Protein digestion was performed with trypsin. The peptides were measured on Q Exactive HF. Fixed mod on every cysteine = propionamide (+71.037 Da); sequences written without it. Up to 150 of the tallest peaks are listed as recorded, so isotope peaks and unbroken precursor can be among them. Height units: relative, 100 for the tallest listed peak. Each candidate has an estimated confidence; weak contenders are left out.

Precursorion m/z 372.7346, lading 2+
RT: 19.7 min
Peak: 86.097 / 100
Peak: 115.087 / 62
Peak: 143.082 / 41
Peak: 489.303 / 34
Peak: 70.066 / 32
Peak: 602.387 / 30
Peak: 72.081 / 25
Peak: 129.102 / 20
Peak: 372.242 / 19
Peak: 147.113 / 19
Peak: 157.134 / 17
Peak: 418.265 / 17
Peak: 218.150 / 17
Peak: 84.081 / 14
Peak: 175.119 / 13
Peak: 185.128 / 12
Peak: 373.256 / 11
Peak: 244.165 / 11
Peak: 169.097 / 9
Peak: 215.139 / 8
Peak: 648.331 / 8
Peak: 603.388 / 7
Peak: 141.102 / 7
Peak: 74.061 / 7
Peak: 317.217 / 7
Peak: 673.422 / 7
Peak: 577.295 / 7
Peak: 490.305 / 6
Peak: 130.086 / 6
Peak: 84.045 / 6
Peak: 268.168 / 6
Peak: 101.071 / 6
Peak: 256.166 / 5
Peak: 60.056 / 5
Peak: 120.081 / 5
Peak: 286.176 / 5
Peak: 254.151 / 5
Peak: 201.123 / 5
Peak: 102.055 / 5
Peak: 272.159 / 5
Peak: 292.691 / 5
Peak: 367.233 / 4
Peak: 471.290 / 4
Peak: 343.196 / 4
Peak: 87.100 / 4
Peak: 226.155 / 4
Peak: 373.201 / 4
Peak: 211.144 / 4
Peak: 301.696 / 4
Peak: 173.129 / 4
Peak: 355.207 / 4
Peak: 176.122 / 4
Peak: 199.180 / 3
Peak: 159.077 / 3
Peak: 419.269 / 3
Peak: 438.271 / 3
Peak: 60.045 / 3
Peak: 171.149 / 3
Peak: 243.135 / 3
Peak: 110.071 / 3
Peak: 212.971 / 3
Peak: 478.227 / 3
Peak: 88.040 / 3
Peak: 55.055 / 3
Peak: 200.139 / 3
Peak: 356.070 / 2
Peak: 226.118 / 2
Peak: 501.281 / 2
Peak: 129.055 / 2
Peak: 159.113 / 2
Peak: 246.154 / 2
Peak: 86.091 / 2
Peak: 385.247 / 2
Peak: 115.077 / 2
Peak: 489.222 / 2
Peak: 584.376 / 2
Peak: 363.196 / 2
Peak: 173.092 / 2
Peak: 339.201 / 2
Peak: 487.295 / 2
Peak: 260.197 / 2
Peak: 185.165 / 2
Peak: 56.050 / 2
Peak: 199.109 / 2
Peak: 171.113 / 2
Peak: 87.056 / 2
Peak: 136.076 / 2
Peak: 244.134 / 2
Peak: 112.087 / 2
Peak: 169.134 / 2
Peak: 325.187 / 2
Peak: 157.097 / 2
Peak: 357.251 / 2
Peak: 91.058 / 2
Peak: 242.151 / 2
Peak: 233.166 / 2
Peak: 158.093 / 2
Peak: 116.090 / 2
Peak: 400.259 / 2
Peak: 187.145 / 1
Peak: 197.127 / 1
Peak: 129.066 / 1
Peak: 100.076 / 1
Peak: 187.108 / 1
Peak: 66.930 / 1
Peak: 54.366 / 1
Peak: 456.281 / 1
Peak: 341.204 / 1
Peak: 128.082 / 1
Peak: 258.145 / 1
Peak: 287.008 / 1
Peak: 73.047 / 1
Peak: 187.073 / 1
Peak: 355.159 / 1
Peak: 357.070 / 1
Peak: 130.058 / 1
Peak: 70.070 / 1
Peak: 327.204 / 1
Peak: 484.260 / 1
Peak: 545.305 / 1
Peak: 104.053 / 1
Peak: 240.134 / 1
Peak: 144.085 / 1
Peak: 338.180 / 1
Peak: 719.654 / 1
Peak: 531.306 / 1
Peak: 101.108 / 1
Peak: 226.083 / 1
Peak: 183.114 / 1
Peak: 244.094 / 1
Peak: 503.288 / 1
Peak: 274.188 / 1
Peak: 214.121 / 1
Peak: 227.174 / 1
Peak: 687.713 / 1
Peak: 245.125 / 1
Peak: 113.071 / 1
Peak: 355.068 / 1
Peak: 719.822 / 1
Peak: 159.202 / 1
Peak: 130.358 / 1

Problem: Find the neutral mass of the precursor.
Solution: In daltons, 743.455, from (m/z − 1.00728) × 2.

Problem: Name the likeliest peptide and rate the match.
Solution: AALATVAK, firm

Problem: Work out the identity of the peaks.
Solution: 72.081 [imm. V], 74.061 [imm. T], 84.081 [imm. K-17], 86.097 [imm. L/I], 87.100 [imm. L/I 13C], 101.108 [imm. K], 115.087 [a2], 116.090 [a2 13C], 129.102 [y1-18], 130.086 [y1-17], 143.082 [b2], 144.085 [b2 13C], 147.113 [y1], 157.134 [AL-28 internal], 171.113 [VA internal], 173.092 [AT internal], 185.128 [AL internal], 200.139 [y2-18], 201.123 [y2-17], 218.150 [y2], 254.151 [ATV-18 internal], 256.166 [b3], 268.168 [LAT-18 internal], 272.159 [ATV internal], 286.176 [LAT internal], 292.691 [y6-18^2], 301.696 [y6^2], 317.217 [y3], 327.204 [b4], 343.196 [ATVA internal], 385.247 [LATV internal], 400.259 [y4-18], 418.265 [y4], 419.269 [y4 13C], 471.290 [y5-18], 489.303 [y5], 490.305 [y5 13C], 584.376 [y6-18], 602.387 [y6], 603.388 [y6 13C], 673.422 [y7]